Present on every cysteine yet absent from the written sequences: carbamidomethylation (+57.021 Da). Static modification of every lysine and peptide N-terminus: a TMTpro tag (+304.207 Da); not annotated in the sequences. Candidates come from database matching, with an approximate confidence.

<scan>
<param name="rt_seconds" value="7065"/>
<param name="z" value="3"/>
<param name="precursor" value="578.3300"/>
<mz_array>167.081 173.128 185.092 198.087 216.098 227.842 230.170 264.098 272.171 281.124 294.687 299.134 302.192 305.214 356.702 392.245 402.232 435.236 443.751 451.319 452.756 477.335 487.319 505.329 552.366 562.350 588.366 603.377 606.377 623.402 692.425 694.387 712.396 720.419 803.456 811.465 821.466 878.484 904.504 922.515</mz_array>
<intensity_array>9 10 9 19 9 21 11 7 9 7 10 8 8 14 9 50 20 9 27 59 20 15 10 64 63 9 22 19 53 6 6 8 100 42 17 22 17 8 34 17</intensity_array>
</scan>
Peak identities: [(451.319, "y1"), (552.366, "y2"), (712.396, "y3"), (356.702, "y3 2+"), (811.465, "y4"), (392.245, "b1"), (505.329, "b2"), (606.377, "b3"), (720.419, "b4"), (821.466, "b5"), (922.515, "b6"), (694.387, "y3-H2O"), (487.319, "b2-H2O"), (588.366, "b3-H2O"), (803.456, "b5-H2O"), (904.504, "b6-H2O"), (477.335, "a2"), (692.425, "a4"), (198.087, "internal-TN-H2O"), (216.098, "internal-TN"), (305.214, "intact tag")]
Candidate peptides:
  SITNTTVCTK (99%)
Modifications: only the fixed ones; Molecular formula: C61[13C]14H131N15[15N]4O24S; Mass error: -0.3 ppm; Backbone bonds with an ion: 9 of 9; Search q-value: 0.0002; Source protein: Splicing factor 1 (SF1, Q15637); Organism: Homo sapiens

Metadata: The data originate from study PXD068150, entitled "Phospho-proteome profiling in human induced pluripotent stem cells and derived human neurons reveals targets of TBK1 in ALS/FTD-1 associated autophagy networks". Origin (species): Homo sapiens. Cell pellets lysed in guanidine HCl, reduced, alkylated, LysC/trypsin digested, TMTpro 18-plex labelled and pooled; TiO2 phosphopeptide enrichment with flow-through kept; high-pH reversed-phase fractionation; Orbitrap LC-MS/MS with HCD MS2. The digest was prepared with trypsin. Fragmentation technique: HCD.